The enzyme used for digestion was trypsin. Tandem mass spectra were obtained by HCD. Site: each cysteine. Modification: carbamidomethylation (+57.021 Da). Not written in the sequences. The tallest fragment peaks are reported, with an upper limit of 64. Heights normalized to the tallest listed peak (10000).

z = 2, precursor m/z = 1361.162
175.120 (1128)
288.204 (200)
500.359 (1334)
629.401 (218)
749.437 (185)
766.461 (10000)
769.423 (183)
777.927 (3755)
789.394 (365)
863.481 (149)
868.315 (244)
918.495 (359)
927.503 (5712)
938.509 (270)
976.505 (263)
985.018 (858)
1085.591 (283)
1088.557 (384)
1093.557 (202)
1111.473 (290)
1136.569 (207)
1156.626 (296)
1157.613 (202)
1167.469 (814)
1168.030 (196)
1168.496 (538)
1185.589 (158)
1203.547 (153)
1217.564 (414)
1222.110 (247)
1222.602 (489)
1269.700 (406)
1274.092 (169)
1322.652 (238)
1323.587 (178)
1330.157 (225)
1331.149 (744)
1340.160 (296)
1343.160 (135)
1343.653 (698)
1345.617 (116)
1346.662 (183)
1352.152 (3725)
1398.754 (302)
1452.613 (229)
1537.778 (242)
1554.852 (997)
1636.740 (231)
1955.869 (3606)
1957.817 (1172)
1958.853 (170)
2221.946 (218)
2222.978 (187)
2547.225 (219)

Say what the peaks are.
175.120 [y1+], 288.204 [y2+], 500.359 [y4+], 629.401 [y5+], 749.437 [y6-NH3+], 766.461 [y6+], 769.423 [y13-NH3++], 777.927 [y13++], 863.481 [y7-H2O+], 868.315 [b8+], 918.495 [y16-H2O++], 927.503 [y16++], 938.509 [y8+], 976.505 [y17-NH3++], 985.018 [y17++], 1085.591 [y9+], 1111.473 [b20++], 1136.569 [y20++], 1156.626 [y10+], 1167.469 [b11+], 1168.030 [b21++], 1217.564 [b22++], 1222.110 [y22++], 1222.602 [y22++ M+1], 1269.700 [y11+], 1274.092 [b23++], 1323.587 [b12+], 1352.152 [precursor-H2O++], 1398.754 [y12+], 1452.613 [b13+], 1554.852 [y13+], 1636.740 [b15+], 1955.869 [b18+], 2221.946 [b20+], 2547.225 [b23+]

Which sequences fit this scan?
{"FMGNSSEDALDRELAFGDHELVIR": "confident"}

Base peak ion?
Ion y6+ is the peak at m/z 766.461: the last 6 residues (HELVIR), charge 1+.

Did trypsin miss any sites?
1, after R12.

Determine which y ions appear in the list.
y1, y2, y4, y5, y6, y8, y9, y10, y11, y12, y13, y16, y17, y20 and y22.

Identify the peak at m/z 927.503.
The m/z 927.503 peak is y16++, meaning the last 16 residues (ALDRELAFGDHELVIR), charge 2+.